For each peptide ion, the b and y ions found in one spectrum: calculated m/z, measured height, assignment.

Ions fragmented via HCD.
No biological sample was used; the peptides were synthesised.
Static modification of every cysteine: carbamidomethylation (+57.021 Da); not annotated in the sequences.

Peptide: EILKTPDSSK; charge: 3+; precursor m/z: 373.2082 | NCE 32
pico m/z 147.113, int. 1.00 [y1]
pico m/z 234.145, int. 0.19 [y2]
pico m/z 243.134, int. 0.04 [b2]
pico m/z 267.132, int. 0.17 [y5^2]
pico m/z 321.177, int. 0.49 [y3]
pico m/z 381.703, int. 0.14 [y7^2]
pico m/z 436.204, int. 0.28 [y4]
pico m/z 438.245, int. 0.04 [y8^2]
pico m/z 533.257, int. 0.70 [y5]
pico m/z 634.304, int. 0.46 [y6]
pico m/z 762.399, int. 0.05 [y7]

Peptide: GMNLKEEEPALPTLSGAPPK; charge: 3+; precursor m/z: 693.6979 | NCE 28
pico m/z 147.113, int. 0.02 [y1]
pico m/z 171.113, int. 0.03 [y3^2]
pico m/z 189.069, int. 0.02 [b2]
pico m/z 244.166, int. 0.03 [y2]
pico m/z 303.112, int. 0.04 [b3]
pico m/z 341.218, int. 0.32 [y3]
pico m/z 412.255, int. 0.01 [y4]
pico m/z 416.196, int. 0.03 [b4]
pico m/z 434.250, int. 0.86 [y9^2]
pico m/z 466.213, int. 0.02 [b8^2]
pico m/z 469.277, int. 0.06 [y5]
pico m/z 490.792, int. 0.11 [y10^2]
pico m/z 514.740, int. 0.16 [b9^2]
pico m/z 544.291, int. 0.01 [b5]
pico m/z 550.258, int. 0.15 [b10^2]
pico m/z 556.309, int. 0.11 [y6]
pico m/z 574.837, int. 0.06 [y12^2]
pico m/z 606.800, int. 0.07 [b11^2]
pico m/z 655.326, int. 0.01 [b12^2]
pico m/z 669.393, int. 0.11 [y7]
pico m/z 673.334, int. 0.02 [b6]
pico m/z 705.850, int. 0.01 [b13^2]
pico m/z 762.392, int. 0.01 [b14^2]
pico m/z 770.441, int. 0.10 [y8]
pico m/z 802.376, int. 0.04 [b7]
pico m/z 867.493, int. 1.00 [y9]
pico m/z 931.419, int. 0.24 [b8]
pico m/z 946.012, int. 0.01 [y18^2]
pico m/z 980.578, int. 0.05 [y10]
pico m/z 1051.615, int. 0.02 [y11]
pico m/z 1099.509, int. 0.42 [b10]
pico m/z 1148.667, int. 0.02 [y12]
pico m/z 1212.593, int. 0.24 [b11]

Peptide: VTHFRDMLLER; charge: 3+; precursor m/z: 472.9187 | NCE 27
pico m/z 175.119, int. 0.08 [y1]
pico m/z 201.123, int. 0.09 [b2]
pico m/z 209.126, int. 0.01 [y3^2]
pico m/z 265.668, int. 0.01 [y4^2]
pico m/z 304.162, int. 0.02 [y2]
pico m/z 321.180, int. 0.01 [b5^2]
pico m/z 338.182, int. 0.03 [b3]
pico m/z 378.693, int. 0.04 [b6^2]
pico m/z 417.246, int. 0.09 [y3]
pico m/z 444.213, int. 0.03 [b7^2]
pico m/z 466.753, int. 0.06 [y7^2]
pico m/z 485.251, int. 0.01 [b4]
pico m/z 500.755, int. 0.03 [b8^2]
pico m/z 530.330, int. 0.05 [y4]
pico m/z 540.287, int. 0.53 [y8^2]
pico m/z 557.297, int. 0.01 [b9^2]
pico m/z 608.816, int. 1.00 [y9^2]
pico m/z 621.819, int. 0.01 [b10^2]
pico m/z 659.340, int. 0.65 [y10^2]
pico m/z 661.370, int. 0.05 [y5]
pico m/z 756.379, int. 0.01 [b6]
pico m/z 776.397, int. 0.02 [y6]
pico m/z 887.419, int. 0.01 [b7]
pico m/z 1000.503, int. 0.01 [b8]

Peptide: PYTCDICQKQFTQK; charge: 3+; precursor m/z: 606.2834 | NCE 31
pico m/z 147.113, int. 0.22 [y1]
pico m/z 261.123, int. 0.30 [b2]
pico m/z 275.171, int. 0.09 [y2]
pico m/z 326.177, int. 0.01 [y5^2]
pico m/z 362.171, int. 0.11 [b3]
pico m/z 376.219, int. 0.15 [y3]
pico m/z 390.224, int. 0.03 [y6^2]
pico m/z 454.253, int. 0.01 [y7^2]
pico m/z 522.202, int. 0.03 [b4]
pico m/z 523.287, int. 0.14 [y4]
pico m/z 534.269, int. 0.11 [y8^2]
pico m/z 590.811, int. 0.25 [y9^2]
pico m/z 637.229, int. 0.24 [b5]
pico m/z 647.781, int. 0.04 [b10^2]
pico m/z 648.324, int. 0.11 [y10^2]
pico m/z 651.346, int. 0.18 [y5]
pico m/z 721.316, int. 0.02 [b11^2]
pico m/z 728.340, int. 0.28 [y11^2]
pico m/z 750.313, int. 0.08 [b6]
pico m/z 771.839, int. 0.02 [b12^2]
pico m/z 778.863, int. 1.00 [y12^2]
pico m/z 835.869, int. 0.01 [b13^2]
pico m/z 860.395, int. 0.52 [y13^2]
pico m/z 907.500, int. 0.08 [y7]
pico m/z 910.343, int. 0.02 [b7]
pico m/z 1038.402, int. 0.02 [b8]
pico m/z 1067.530, int. 0.17 [y8]
pico m/z 1166.497, int. 0.02 [b9]
pico m/z 1180.614, int. 0.04 [y9]
pico m/z 1295.641, int. 0.05 [y10]
pico m/z 1455.672, int. 0.02 [y11]

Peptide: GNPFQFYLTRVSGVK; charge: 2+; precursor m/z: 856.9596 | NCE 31
pico m/z 147.113, int. 0.14 [y1]
pico m/z 172.072, int. 0.09 [b2]
pico m/z 246.181, int. 0.03 [y2]
pico m/z 269.124, int. 0.12 [b3]
pico m/z 303.203, int. 0.07 [y3]
pico m/z 390.235, int. 0.12 [y4]
pico m/z 416.193, int. 0.08 [b4]
pico m/z 489.303, int. 0.03 [y5]
pico m/z 544.251, int. 0.06 [b5]
pico m/z 585.338, int. 0.01 [y10^2]
pico m/z 645.404, int. 0.07 [y6]
pico m/z 649.367, int. 0.13 [y11^2]
pico m/z 691.320, int. 0.06 [b6]
pico m/z 722.901, int. 0.07 [y12^2]
pico m/z 746.452, int. 0.17 [y7]
pico m/z 771.427, int. 1.00 [y13^2]
pico m/z 828.449, int. 0.03 [y14^2]
pico m/z 854.383, int. 0.02 [b7]
pico m/z 859.536, int. 0.24 [y8]
pico m/z 1022.599, int. 0.39 [y9]
pico m/z 1169.668, int. 0.54 [y10]
pico m/z 1224.616, int. 0.03 [b10]
pico m/z 1297.726, int. 0.32 [y11]
pico m/z 1323.684, int. 0.03 [b11]
pico m/z 1410.716, int. 0.02 [b12]
pico m/z 1444.795, int. 0.08 [y12]
pico m/z 1467.738, int. 0.01 [b13]
pico m/z 1541.848, int. 0.04 [y13]
pico m/z 1566.806, int. 0.03 [b14]

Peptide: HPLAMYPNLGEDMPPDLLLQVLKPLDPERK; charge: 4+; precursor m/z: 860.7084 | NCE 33
pico m/z 147.113, int. 0.02 [y1]
pico m/z 235.119, int. 0.10 [b2]
pico m/z 303.214, int. 0.03 [y2]
pico m/z 348.203, int. 0.02 [b3]
pico m/z 357.176, int. 0.01 [b6^2]
pico m/z 405.702, int. 0.05 [b7^2]
pico m/z 419.240, int. 0.04 [b4]
pico m/z 427.740, int. 0.05 [y7^2]
pico m/z 462.723, int. 0.08 [b8^2]
pico m/z 491.788, int. 0.02 [y8^2]
pico m/z 519.266, int. 0.09 [b9^2]
pico m/z 529.309, int. 0.65 [y4]
pico m/z 547.776, int. 0.06 [b10^2]
pico m/z 550.281, int. 0.14 [b5]
pico m/z 612.298, int. 0.01 [b11^2]
pico m/z 625.375, int. 0.04 [y16^3]
pico m/z 644.336, int. 0.03 [y5]
pico m/z 657.726, int. 0.56 [y17^3]
pico m/z 669.811, int. 0.02 [b12^2]
pico m/z 713.344, int. 0.57 [b6]
pico m/z 774.977, int. 0.01 [y13^2]
pico m/z 810.397, int. 0.02 [b7]
pico m/z 831.519, int. 0.05 [y14^2]
pico m/z 854.473, int. 0.33 [y7]
pico m/z 889.033, int. 0.03 [y15^2]
pico m/z 909.830, int. 0.03 [y24^3]
pico m/z 924.440, int. 0.38 [b8]
pico m/z 937.559, int. 0.23 [y16^2]
pico m/z 982.568, int. 0.06 [y8]
pico m/z 986.086, int. 1.00 [y17^2]
pico m/z 1037.524, int. 0.09 [b9]
pico m/z 1051.606, int. 0.09 [y18^2]
pico m/z 1094.545, int. 0.03 [b10]
pico m/z 1095.652, int. 0.07 [y9]
pico m/z 1109.119, int. 0.10 [y19^2]
pico m/z 1173.641, int. 0.05 [y20^2]
pico m/z 1194.720, int. 0.05 [y10]
pico m/z 1202.151, int. 0.12 [y21^2]
pico m/z 1223.588, int. 0.01 [b11]
pico m/z 1322.779, int. 0.03 [y11]
pico m/z 1338.615, int. 0.11 [b12]
pico m/z 1435.863, int. 0.03 [y12]
pico m/z 1469.655, int. 0.08 [b13]

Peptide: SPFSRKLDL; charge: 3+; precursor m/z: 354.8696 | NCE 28
pico m/z 132.102, int. 0.57 [y1]
pico m/z 185.092, int. 0.06 [b2]
pico m/z 247.129, int. 0.13 [y2]
pico m/z 366.224, int. 0.19 [y6^2]
pico m/z 439.758, int. 1.00 [y7^2]
pico m/z 466.253, int. 0.10 [b8^2]
pico m/z 488.285, int. 0.66 [y8^2]
pico m/z 731.441, int. 0.35 [y6]
pico m/z 878.509, int. 0.42 [y7]

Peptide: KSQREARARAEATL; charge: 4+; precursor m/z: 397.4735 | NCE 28
pico m/z 132.102, int. 0.20 [y1]
pico m/z 233.150, int. 0.03 [y2]
pico m/z 315.172, int. 0.01 [b5^2]
pico m/z 428.569, int. 0.07 [b11^3]
pico m/z 452.248, int. 0.11 [b12^3]
pico m/z 457.920, int. 0.03 [y12^3]
pico m/z 479.775, int. 0.04 [y9^2]
pico m/z 485.931, int. 1.00 [b13^3]
pico m/z 486.931, int. 0.46 [y13^3]
pico m/z 629.337, int. 0.03 [b5]

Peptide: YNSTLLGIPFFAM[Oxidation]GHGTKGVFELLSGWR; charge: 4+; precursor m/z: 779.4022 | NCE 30
pico m/z 175.119, int. 0.03 [y1]
pico m/z 278.114, int. 0.25 [b2]
pico m/z 365.146, int. 0.07 [b3]
pico m/z 418.220, int. 0.03 [y3]
pico m/z 466.193, int. 0.02 [b4]
pico m/z 504.269, int. 0.01 [y8^2]
pico m/z 505.252, int. 0.09 [y4]
pico m/z 579.277, int. 0.05 [b5]
pico m/z 618.336, int. 0.06 [y5]
pico m/z 621.317, int. 0.01 [y17^3]
pico m/z 646.362, int. 0.01 [y11^2]
pico m/z 670.336, int. 0.02 [b19^3]
pico m/z 670.340, int. 0.02 [y18^3]
pico m/z 692.361, int. 0.03 [b6]
pico m/z 719.363, int. 0.02 [y19^3]
pico m/z 725.396, int. 0.03 [y13^2]
pico m/z 731.420, int. 0.09 [y6]
pico m/z 749.383, int. 0.03 [b7]
pico m/z 751.714, int. 1.00 [y20^3]
pico m/z 752.382, int. 0.82 [b21^3]
pico m/z 789.409, int. 0.09 [y21^3]
pico m/z 793.926, int. 0.02 [y14^2]
pico m/z 808.416, int. 0.11 [y22^3]
pico m/z 822.436, int. 0.03 [y15^2]
pico m/z 846.110, int. 0.10 [y23^3]
pico m/z 860.462, int. 0.05 [y7]
pico m/z 862.467, int. 0.03 [b8]
pico m/z 883.805, int. 0.02 [y24^3]
pico m/z 895.954, int. 0.03 [y16^2]
pico m/z 931.473, int. 0.06 [y17^2]
pico m/z 946.498, int. 0.02 [y26^3]
pico m/z 1005.001, int. 0.09 [b19^2]
pico m/z 1005.007, int. 0.09 [y18^2]
pico m/z 1007.531, int. 0.07 [y8]
pico m/z 1078.541, int. 0.05 [y19^2]
pico m/z 1127.067, int. 0.46 [y20^2]
pico m/z 1128.070, int. 0.36 [b21^2]
pico m/z 1163.621, int. 0.02 [y10]
pico m/z 1212.120, int. 0.05 [y22^2]

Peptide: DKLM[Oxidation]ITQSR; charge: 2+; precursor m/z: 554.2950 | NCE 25
pico m/z 175.119, int. 0.06 [y1]
pico m/z 244.129, int. 0.56 [b2]
pico m/z 262.151, int. 0.11 [y2]
pico m/z 357.213, int. 0.42 [b3]
pico m/z 376.192, int. 0.03 [y6^2]
pico m/z 390.210, int. 0.14 [y3]
pico m/z 432.734, int. 0.18 [y7^2]
pico m/z 491.257, int. 0.52 [y4]
pico m/z 496.781, int. 0.66 [y8^2]
pico m/z 504.249, int. 0.24 [b4]
pico m/z 604.341, int. 0.59 [y5]
pico m/z 617.333, int. 0.19 [b5]
pico m/z 718.380, int. 0.05 [b6]
pico m/z 751.377, int. 0.88 [y6]
pico m/z 846.439, int. 0.06 [b7]
pico m/z 864.461, int. 1.00 [y7]

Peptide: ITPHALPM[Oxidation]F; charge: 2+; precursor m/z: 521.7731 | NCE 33
pico m/z 166.086, int. 1.00 [y1]
pico m/z 215.139, int. 0.40 [b2]
pico m/z 312.192, int. 0.05 [b3]
pico m/z 313.122, int. 0.25 [y2]
pico m/z 317.190, int. 0.14 [b6^2]
pico m/z 365.716, int. 0.10 [b7^2]
pico m/z 410.174, int. 0.81 [y3]
pico m/z 449.251, int. 0.11 [b4]
pico m/z 520.288, int. 0.60 [b5]

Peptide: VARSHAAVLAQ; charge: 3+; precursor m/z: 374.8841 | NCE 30
pico m/z 147.076, int. 0.17 [y1]
pico m/z 171.113, int. 0.02 [b2]
pico m/z 218.114, int. 0.02 [y2]
pico m/z 276.156, int. 0.07 [b5^2]
pico m/z 311.675, int. 0.35 [b6^2]
pico m/z 347.193, int. 1.00 [b7^2]
pico m/z 396.727, int. 0.48 [b8^2]
pico m/z 453.269, int. 0.04 [b9^2]
pico m/z 488.788, int. 0.01 [b10^2]
pico m/z 551.305, int. 0.04 [b5]
pico m/z 622.342, int. 0.03 [b6]
pico m/z 693.379, int. 0.13 [b7]
pico m/z 792.448, int. 0.11 [b8]
pico m/z 905.532, int. 0.01 [b9]